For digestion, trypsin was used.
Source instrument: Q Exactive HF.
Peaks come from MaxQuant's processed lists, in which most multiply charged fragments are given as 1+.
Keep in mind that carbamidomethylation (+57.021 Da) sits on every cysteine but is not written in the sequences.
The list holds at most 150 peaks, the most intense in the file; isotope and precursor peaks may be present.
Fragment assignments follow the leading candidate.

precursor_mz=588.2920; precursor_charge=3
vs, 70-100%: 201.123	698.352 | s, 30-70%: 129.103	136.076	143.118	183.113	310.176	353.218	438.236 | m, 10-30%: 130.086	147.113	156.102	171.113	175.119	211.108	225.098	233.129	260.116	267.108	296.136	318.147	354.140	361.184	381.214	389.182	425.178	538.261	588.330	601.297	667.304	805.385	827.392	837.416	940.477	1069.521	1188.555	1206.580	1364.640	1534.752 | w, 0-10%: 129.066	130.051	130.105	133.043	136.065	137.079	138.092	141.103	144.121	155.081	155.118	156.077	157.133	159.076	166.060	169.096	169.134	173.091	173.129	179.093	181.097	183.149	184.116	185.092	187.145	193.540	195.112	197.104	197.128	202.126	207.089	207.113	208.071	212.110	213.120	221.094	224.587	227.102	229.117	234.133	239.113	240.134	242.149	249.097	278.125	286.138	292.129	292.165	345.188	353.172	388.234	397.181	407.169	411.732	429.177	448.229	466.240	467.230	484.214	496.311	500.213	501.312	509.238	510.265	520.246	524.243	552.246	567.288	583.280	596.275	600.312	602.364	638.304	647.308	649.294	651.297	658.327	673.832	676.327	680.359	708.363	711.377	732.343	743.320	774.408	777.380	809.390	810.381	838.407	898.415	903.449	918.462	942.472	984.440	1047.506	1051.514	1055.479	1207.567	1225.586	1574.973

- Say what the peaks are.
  [(147.113, "y1 +K"), (310.176, "y2 +Y"), (381.214, "y3 +A"), (438.236, "y4 +G"), (601.297, "y5 +Y"), (698.352, "y6 +P"), (827.392, "y7 +E"), (940.477, "y8 +L"), (1069.521, "y9 +E"), (1206.580, "y10 +H"), (647.308, "y11^2 +S"), (1364.640, "y12 +A"), (1534.752, "y14 +GI"), (229.117, "b2 +EV"), (286.138, "b3 +G"), (129.103, "y1-H2O"), (130.086, "y1-NH3"), (292.165, "y2-H2O"), (809.390, "y7-H2O"), (1051.514, "y9-H2O"), (638.304, "y11-H2O^2"), (211.108, "b2-H2O"), (805.385, "b8-H2O"), (918.462, "b9-H2O"), (1047.506, "b10-H2O"), (201.123, "a2"), (129.066, "internal GA"), (143.118, "internal GI-CO"), (159.076, "internal AS"), (171.113, "internal GI"), (197.104, "internal SH-CO"), (207.089, "internal SH-H2O"), (221.094, "internal YG"), (225.098, "internal SH"), (227.102, "internal EP"), (239.113, "internal HE-CO"), (242.149, "internal GIA"), (249.097, "internal HE-H2O"), (267.108, "internal HE"), (278.125, "internal ASH-H2O"), (292.129, "internal YGA"), (296.136, "internal ASH"), (318.147, "internal PYG"), (354.140, "internal SHE"), (389.182, "internal PYGA"), (425.178, "internal ASHE"), (509.238, "internal HELE"), (552.246, "internal PYGAY"), (136.076, "imm(Y)"), (130.105, "y1-H2O 13C"), (137.079, "imm(Y) 13C"), (144.121, "internal GI-CO 13C"), (202.126, "a2 13C"), (212.110, "b2-H2O 13C")]

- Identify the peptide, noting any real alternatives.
  1. EVGIASHELEPYGAYK - confident, 99%

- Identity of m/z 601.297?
  The peak at m/z 601.297 comes from y5, that is, the last 5 residues (YGAYK), charge 1+.